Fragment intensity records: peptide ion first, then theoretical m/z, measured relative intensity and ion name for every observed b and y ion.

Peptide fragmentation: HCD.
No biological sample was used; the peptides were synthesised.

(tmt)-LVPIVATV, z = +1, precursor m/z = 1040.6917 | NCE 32
219.134|2 = y_2
343.254|64 = b_1
389.239|1 = y_4
442.323|100 = b_2
539.375|4 = b_3
599.376|6 = y_6
652.460|14 = b_4
751.528|9 = b_5
822.565|4 = b_6

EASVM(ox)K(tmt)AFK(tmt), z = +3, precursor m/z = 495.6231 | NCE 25
201.087|7 = b_2
262.176|4 = y_2^2
288.119|7 = b_3
376.276|55 = y_1
387.187|2 = b_4
446.244|9 = b_6^2
476.323|67 = y_4^2
481.763|12 = b_7^2
523.344|77 = y_2
534.223|1 = b_5
549.841|100 = y_5^2
555.297|1 = b_8^2
594.381|52 = y_3
599.375|19 = y_6^2
642.891|36 = y_7^2
678.410|1 = y_8^2

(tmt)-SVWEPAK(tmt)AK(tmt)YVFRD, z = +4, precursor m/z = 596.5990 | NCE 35
416.271|25 = b_2
551.668|100 = y_10^3
564.324|12 = y_7^2
602.350|25 = b_3
649.727|12 = b_11^3
656.708|12 = y_12^3
698.750|12 = b_12^3
731.393|50 = b_4
826.998|25 = y_10^2

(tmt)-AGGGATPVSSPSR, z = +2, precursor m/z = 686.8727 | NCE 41
175.119|75 = y_1
301.207|41 = b_1
358.229|10 = b_2
359.204|32 = y_3
415.250|10 = b_3
446.236|11 = y_4
472.272|13 = b_4
533.268|8 = y_5
543.309|40 = b_5
644.357|100 = b_6
729.389|33 = y_7
840.478|26 = b_8
927.510|9 = b_9
1014.542|8 = b_10
1015.517|13 = y_11
1072.538|53 = y_12

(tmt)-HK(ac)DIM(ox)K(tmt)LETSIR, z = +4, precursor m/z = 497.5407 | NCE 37
175.119|13 = y_1
184.118|3 = b_1^2
269.171|12 = b_2^2
326.684|100 = b_3^2
367.229|26 = b_1
375.235|8 = y_3
383.226|14 = b_4^2
423.918|9 = b_6^3
456.744|8 = b_5^2
461.613|3 = b_7^3
476.283|22 = y_4
537.335|8 = b_2
538.337|34 = y_7^2
605.325|20 = y_5
611.855|20 = y_8^2
635.373|5 = b_6^2
652.362|38 = b_3
668.397|4 = y_9^2
718.409|16 = y_6
725.910|5 = y_10^2
765.446|5 = b_4

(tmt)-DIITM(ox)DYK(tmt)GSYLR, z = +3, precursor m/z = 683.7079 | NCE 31
175.119|50 = y_1
345.197|14 = b_1
458.281|9 = b_2
558.324|100 = y_7^2
571.365|9 = b_3
672.413|5 = b_4
881.460|5 = b_11^2
934.475|9 = b_6
938.002|5 = b_12^2

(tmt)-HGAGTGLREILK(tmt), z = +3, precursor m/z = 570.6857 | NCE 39
184.118|2 = b_1^2
248.147|2 = b_3^2
276.658|2 = b_4^2
327.182|4 = b_5^2
355.693|17 = b_6^2
367.229|51 = b_1
376.276|100 = y_1
412.235|4 = b_7^2
424.251|9 = b_2
444.297|4 = y_5^2
489.360|64 = y_2
490.285|19 = b_8^2
495.288|13 = b_3
529.350|4 = y_7^2
552.309|11 = b_4
554.807|15 = b_9^2
579.874|4 = y_8^2
602.444|28 = y_3
608.385|9 = y_9^2
611.349|13 = b_10^2
643.903|9 = y_10^2
653.357|6 = b_5
667.891|9 = b_11^2
672.414|72 = y_11^2
710.378|19 = b_6
731.486|23 = y_4
823.462|9 = b_7
1343.821|4 = y_11

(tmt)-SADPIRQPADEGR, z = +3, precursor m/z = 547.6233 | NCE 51
175.119|32 = y_1
181.095|3 = y_3^2
232.140|44 = y_2
317.202|24 = b_1
361.183|50 = y_3
388.239|25 = b_2
435.256|4 = b_6^2
476.210|5 = y_4
499.285|2 = b_7^2
503.266|100 = b_3
547.247|5 = y_5
569.802|3 = y_10^2
600.319|10 = b_4
644.300|18 = y_6
713.403|3 = b_5
772.358|2 = y_7

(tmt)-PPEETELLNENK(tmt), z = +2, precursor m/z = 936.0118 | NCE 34
327.223|17 = b_1
376.276|86 = y_1
490.319|100 = y_2
553.318|55 = b_3
619.361|44 = y_3
682.361|57 = b_4
733.404|77 = y_4
783.409|20 = b_5
846.488|52 = y_5
912.451|70 = b_6
959.572|42 = y_6
1025.535|51 = b_7
1088.615|16 = y_7
1138.619|35 = b_8
1189.663|27 = y_8
1252.662|22 = b_9
1318.705|15 = y_9
1381.705|21 = b_10
1447.748|3 = y_10
1495.748|7 = b_11
1544.801|28 = y_11

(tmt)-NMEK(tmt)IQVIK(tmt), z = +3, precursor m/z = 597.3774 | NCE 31
344.213|27 = b_1
376.276|59 = y_1
475.254|11 = b_2
481.281|47 = b_4^2
489.360|61 = y_2
537.823|53 = b_5^2
588.428|40 = y_3
593.918|46 = y_6^2
601.852|100 = b_6^2
604.296|28 = b_3
651.386|72 = b_7^2
658.439|23 = y_7^2
707.928|34 = b_8^2
716.487|49 = y_4
723.960|32 = y_8^2
829.571|22 = y_5
961.554|6 = b_4
1202.697|4 = b_6
1301.765|4 = b_7

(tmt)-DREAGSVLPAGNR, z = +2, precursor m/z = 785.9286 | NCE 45
175.119|100 = y_1
345.197|19 = b_1
346.183|5 = y_3
423.219|25 = b_6^2
472.754|15 = b_7^2
514.273|31 = y_5
529.296|8 = b_8^2
613.834|9 = y_12^2
627.357|9 = y_6
630.341|6 = b_3
813.458|8 = y_8
845.431|16 = b_6
941.516|20 = y_10
944.500|15 = b_7
1057.584|10 = b_8
1070.559|9 = y_11
1396.738|6 = b_12

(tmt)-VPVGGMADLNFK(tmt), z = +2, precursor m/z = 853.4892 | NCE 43
329.239|100 = b_1
376.276|44 = y_1
426.291|10 = b_2
523.344|34 = y_2
525.360|6 = b_3
582.381|3 = b_4
637.387|21 = y_3
639.403|6 = b_5
750.471|24 = y_4
770.443|3 = b_6
841.480|2 = b_7
865.498|8 = y_5
936.535|5 = y_6
956.507|6 = b_8
1067.576|1 = y_7
1124.597|2 = y_8
1181.619|5 = y_9
1280.687|1 = y_10
1377.740|4 = y_11

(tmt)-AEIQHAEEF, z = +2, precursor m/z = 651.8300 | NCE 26
166.086|3 = y_1
295.129|2 = y_2
404.729|34 = b_5^2
424.171|2 = y_3
430.250|3 = b_2
440.248|39 = b_6^2
495.209|2 = y_4
504.769|73 = b_7^2
543.334|6 = b_3
569.291|100 = b_8^2
632.267|9 = y_5
671.393|34 = b_4
808.451|15 = b_5
879.489|10 = b_6
1008.531|2 = b_7

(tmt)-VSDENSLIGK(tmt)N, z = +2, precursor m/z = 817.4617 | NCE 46
329.239|47 = b_1
416.271|20 = b_2
490.319|9 = y_2
531.298|100 = b_3
547.340|38 = y_3
660.340|35 = b_4
660.424|9 = y_4
773.508|4 = y_5
774.383|58 = b_5
861.415|69 = b_6
974.499|28 = b_7
1087.583|8 = b_8
1103.626|2 = y_8
1144.605|5 = b_9
1305.685|2 = y_10